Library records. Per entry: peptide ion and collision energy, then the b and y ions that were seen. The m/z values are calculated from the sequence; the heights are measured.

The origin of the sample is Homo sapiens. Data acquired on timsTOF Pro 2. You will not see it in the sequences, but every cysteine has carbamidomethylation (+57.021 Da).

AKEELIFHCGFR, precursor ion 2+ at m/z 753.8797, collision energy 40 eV
329.182|328 [b3]
379.209|636 [y3]
458.225|492 [b4]
539.240|999 [y4]
571.309|686 [b5]
676.298|974 [y5]
684.393|273 [b6]
823.367|989 [y6]
831.461|209 [b7]
936.451|969 [y7]
1049.535|373 [y8]
1128.551|398 [b9]
1307.620|527 [y10]

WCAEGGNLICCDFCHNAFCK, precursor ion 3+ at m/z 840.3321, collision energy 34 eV
347.117|365 [b2]
418.154|443 [b3]
454.212|652 [y3]
468.694|808 [y7²⁺]
525.249|395 [y4]
547.197|455 [b4]
599.742|999 [y9²⁺]
604.218|694 [b5]
639.292|425 [y5]
759.773|138 [y11²⁺]
775.283|861 [b7]
816.315|245 [y12²⁺]
872.857|987 [y13²⁺]
936.381|557 [y7]
958.389|515 [y15²⁺]
986.900|933 [y16²⁺]
1051.421|532 [y17²⁺]
1086.940|526 [y18²⁺]
1161.482|849 [b10]
1166.955|461 [y19²⁺]
1186.942|676 [b19²⁺]
1518.538|299 [y11]

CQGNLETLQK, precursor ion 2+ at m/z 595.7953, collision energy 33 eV
289.096|751 [b2]
388.255|646 [y3]
489.303|774 [y4]
573.245|683 [b5]
618.346|999 [y5]
731.430|639 [y6]
803.335|683 [b7]
902.494|511 [y8]
1030.553|526 [y9]

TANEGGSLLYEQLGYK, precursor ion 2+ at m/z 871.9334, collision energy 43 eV
287.135|422 [b3]
367.198|388 [y3]
416.178|737 [b4]
473.199|462 [b5]
530.221|291 [b6]
608.340|394 [y5]
730.337|348 [b8]
737.383|771 [y6]
843.421|314 [b9]
900.446|999 [y7]
1006.484|451 [b10]
1013.530|537 [y8]
1327.689|251 [y12]

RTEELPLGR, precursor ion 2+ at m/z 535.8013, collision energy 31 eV
345.224|916 [y3]
387.199|390 [b3]
442.277|492 [y4]
516.241|739 [b4]
555.361|153 [y5]
629.325|883 [b5]
684.404|585 [y6]
813.446|999 [y7]
839.462|344 [b7]
896.484|395 [b8]
914.494|651 [y8]

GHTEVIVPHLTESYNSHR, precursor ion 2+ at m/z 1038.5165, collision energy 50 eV
296.135|999 [b3]
425.178|876 [b4]
524.246|909 [b5]
637.330|712 [b6]
736.399|835 [b7]
763.348|655 [y6]
970.510|393 [b9]
993.438|590 [y8]
1340.634|450 [y11]
1439.703|524 [y12]
1552.787|156 [y13]

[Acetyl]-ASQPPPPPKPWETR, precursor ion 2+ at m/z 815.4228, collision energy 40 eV
276.167|500 [y2]
329.146|962 [b3]
426.198|804 [b4]
523.251|353 [b5]
688.341|542 [y5]
717.357|402 [b7]
816.436|901 [y6]
913.489|688 [y7]
1010.542|341 [y8]
1107.595|353 [y9]
1204.647|61 [y10]
1301.700|999 [y11]

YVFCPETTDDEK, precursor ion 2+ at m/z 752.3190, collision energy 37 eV
263.139|400 [b2]
276.155|403 [y2]
391.182|254 [y3]
410.207|288 [b3]
506.209|392 [y4]
570.238|300 [b4]
607.257|234 [y5]
708.305|476 [y6]
837.347|304 [y7]
934.400|999 [y8]
1094.431|403 [y9]
1241.499|457 [y10]

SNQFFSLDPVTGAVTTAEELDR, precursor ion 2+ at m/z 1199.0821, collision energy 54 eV
330.141|999 [b3]
403.230|536 [y3]
477.209|695 [b4]
624.278|751 [b5]
661.315|831 [y5]
732.352|496 [y6]
824.394|599 [b7]
934.448|719 [y8]
939.421|847 [b8]
1104.553|559 [y10]
1135.542|791 [b10]
1161.575|424 [y11]
1262.622|871 [y12]
1458.743|559 [y14]

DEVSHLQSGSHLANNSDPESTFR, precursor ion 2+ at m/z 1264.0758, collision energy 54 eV
681.320|640 [b6]
736.362|612 [y6]
809.379|232 [b7]
1166.507|999 [y10]
1475.687|450 [b14]

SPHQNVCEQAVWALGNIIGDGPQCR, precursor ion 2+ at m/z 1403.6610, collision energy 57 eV
617.282|826 [y5]
789.331|408 [y7]
823.352|734 [b7]
1370.685|999 [y13]
1436.638|214 [b12]